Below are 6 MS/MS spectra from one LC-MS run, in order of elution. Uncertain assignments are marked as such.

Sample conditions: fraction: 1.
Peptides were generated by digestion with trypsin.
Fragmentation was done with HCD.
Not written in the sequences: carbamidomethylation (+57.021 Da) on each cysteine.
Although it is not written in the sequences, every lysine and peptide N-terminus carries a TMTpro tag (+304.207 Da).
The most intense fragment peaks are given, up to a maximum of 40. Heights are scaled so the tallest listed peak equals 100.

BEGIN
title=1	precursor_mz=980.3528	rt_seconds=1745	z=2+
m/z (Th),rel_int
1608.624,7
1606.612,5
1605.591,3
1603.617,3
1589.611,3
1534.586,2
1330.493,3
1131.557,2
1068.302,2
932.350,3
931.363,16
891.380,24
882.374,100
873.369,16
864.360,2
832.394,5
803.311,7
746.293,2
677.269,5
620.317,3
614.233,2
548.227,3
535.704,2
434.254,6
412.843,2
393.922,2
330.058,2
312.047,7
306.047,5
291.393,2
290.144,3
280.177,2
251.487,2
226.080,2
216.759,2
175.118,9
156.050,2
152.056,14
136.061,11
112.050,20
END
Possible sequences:
- EGEET(ph)EGS(ph)EEEDR 98%
Modified residues: phosphorylation on T5 and phosphorylation on S8
Formula: C64[13C]7H113N17[15N]2O41P2
Backbone bonds with an ion: 6 of 12
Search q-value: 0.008
Observed mass: 1958.691 Da
What each peak is: 931.363 prec-H3PO4^2+, 175.118 y1, 803.311 y7-H3PO4, 434.254 b1, 832.394 b5-H3PO4, 677.269 y5, 932.350 y8-H3PO4, 620.317 b3, 548.227 y4, 290.144 y2, 746.293 y6-H3PO4

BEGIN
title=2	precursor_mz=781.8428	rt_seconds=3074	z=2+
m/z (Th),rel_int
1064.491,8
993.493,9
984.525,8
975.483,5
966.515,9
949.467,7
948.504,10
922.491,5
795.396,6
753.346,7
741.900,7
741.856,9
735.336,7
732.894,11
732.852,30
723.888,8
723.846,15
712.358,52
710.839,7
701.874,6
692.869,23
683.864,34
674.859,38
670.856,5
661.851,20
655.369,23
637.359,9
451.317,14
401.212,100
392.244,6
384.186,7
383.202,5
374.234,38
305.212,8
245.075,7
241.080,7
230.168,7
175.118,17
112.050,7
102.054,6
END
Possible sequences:
- S(ph)PTT(ph)PVDPER 95%
Modified residues: phosphorylation on S1 and phosphorylation on T4
Formula: C54[13C]7H102N14[15N]2O27P2
Backbone bonds with an ion: 3 of 9
Observed mass: 1561.671 Da
What each peak is: 401.212 y3, 712.358 y6, 732.852 prec-H3PO4^2+, 175.118 y1, 993.493 y9-H3PO4, 1064.491 b7-H3PO4, 305.212 whole tag, 384.186 y3-NH3, 949.467 b6-H3PO4, 753.346 b4-H3PO4, 795.396 y7-H3PO4, 102.054 Imm-E, 383.202 y3-H2O

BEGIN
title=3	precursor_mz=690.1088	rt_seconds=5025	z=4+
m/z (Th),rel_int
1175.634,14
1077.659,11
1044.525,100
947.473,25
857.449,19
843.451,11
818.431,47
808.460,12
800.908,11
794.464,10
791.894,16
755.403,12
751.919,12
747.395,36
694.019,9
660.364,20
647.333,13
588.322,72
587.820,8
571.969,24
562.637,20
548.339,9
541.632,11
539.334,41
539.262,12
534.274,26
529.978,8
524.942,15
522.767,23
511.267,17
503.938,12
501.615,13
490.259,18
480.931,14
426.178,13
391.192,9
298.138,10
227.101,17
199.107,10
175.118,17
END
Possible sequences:
- RKS(ph)DPPACLPEASAVVTDR 95%
Modified residues: phosphorylation on S3
Formula: C102[13C]14H196N29[15N]4O39PS
Backbone bonds with an ion: 11 of 18
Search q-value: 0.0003
Observed mass: 2756.406 Da
What each peak is: 1044.525 y10, 588.322 b4^2+, 818.431 y8, 539.334 b4-H3PO4^2+, 747.395 y7, 534.274 b8^3+, 947.473 y9, 571.969 b9^3+, 522.767 y10^2+, 660.364 y6, 857.449 b9^2+, 490.259 y4, 227.101 internal-PE, 175.118 y1, 791.894 y15^2+, 1175.634 b4, 480.931 b7^3+, 647.333 b11^3+, 426.178 internal-PPAC, 808.460 b9-H3PO4^2+, 751.919 b8-H3PO4^2+, 539.262 internal-PPACL, 800.908 b8^2+, 1077.659 b4-H3PO4, 199.107 internal-PE-CO, 298.138 internal-PEA, 391.192 y3

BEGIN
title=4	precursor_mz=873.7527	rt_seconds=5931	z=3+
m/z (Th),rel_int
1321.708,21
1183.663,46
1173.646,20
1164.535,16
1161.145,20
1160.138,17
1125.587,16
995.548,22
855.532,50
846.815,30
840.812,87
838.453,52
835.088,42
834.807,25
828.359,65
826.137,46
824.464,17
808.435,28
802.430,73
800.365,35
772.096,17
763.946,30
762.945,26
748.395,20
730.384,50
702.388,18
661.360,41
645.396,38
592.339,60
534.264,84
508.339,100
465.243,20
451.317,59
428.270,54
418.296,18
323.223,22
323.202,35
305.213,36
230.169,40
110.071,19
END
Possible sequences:
- CS(ph)PVPGLSSS(ph)PSGSPLHGK 55%
- CS(ph)PVPGLS(ph)SSPSGSPLHGK 25%
- CS(ph)PVPGLSS(ph)SPSGSPLHGK 5%
These differ only in where the modification sits.
Observed mass: 2618.236 Da
What each peak is under the best match: 508.339 y2, 534.264 b2-H3PO4, 828.359 b4, 592.339 y9^2+, 451.317 y1, 428.270 y5^2+, 730.384 b4-H3PO4, 855.532 y5, 1183.663 y9, 645.396 y3, 305.213 whole tag, 323.202 y3^2+, 800.365 a4, 465.243 b1, 110.071 Imm-H, 1164.535 b8-H2O

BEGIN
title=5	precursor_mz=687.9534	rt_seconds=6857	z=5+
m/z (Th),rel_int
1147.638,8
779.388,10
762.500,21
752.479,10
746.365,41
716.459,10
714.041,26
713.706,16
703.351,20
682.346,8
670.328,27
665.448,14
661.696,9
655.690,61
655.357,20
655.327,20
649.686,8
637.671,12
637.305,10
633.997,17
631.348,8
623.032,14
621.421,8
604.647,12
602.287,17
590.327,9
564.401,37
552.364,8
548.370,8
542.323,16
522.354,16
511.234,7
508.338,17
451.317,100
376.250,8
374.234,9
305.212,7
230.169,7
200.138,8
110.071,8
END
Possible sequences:
- APS(ph)PHVVQENLHSEVVEVCTSSTLK 80%
- anything else 20%
Observed mass: 3434.731 Da
What each peak is: 451.317 y1, 746.365 b17^3+, 564.401 y2, 670.328 b15^3+, 703.351 b16^3+, 542.323 b3-H3PO4, 665.448 y3, 752.479 y4, 779.388 b18^3+, 637.305 b14^3+, 376.250 b1, 110.071 Imm-H, 305.212 whole tag

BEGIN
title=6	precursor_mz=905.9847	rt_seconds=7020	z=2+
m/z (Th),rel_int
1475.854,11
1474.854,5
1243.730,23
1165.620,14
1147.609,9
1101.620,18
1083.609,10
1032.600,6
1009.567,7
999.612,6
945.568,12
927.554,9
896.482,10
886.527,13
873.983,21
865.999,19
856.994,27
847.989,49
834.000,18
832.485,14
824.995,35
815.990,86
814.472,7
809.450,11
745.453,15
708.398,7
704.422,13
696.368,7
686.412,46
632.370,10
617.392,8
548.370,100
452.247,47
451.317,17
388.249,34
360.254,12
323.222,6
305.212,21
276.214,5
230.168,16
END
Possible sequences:
- M(ox)PFLSISS(ph)PK 95%
Modified residues: oxidation on M1 and phosphorylation on S8
Formula: C67[13C]14H134N13[15N]4O24PS
Backbone bonds with an ion: 7 of 9
Observed mass: 1809.955 Da
What each peak is: 548.370 y2, 452.247 b1, 856.994 prec-H3PO4^2+, 873.983 prec-CH4SO^2+, 305.212 whole tag, 451.317 y1, 745.453 b4-CH4SO, 832.485 b5-CH4SO, 1165.620 b8-H3PO4, 704.422 y4-H3PO4, 945.568 b6-CH4SO, 809.450 b4, 896.482 b5, 632.370 b3-CH4SO, 617.392 y3-H3PO4, 1009.567 b6, 696.368 b3, 1032.600 b7-CH4SO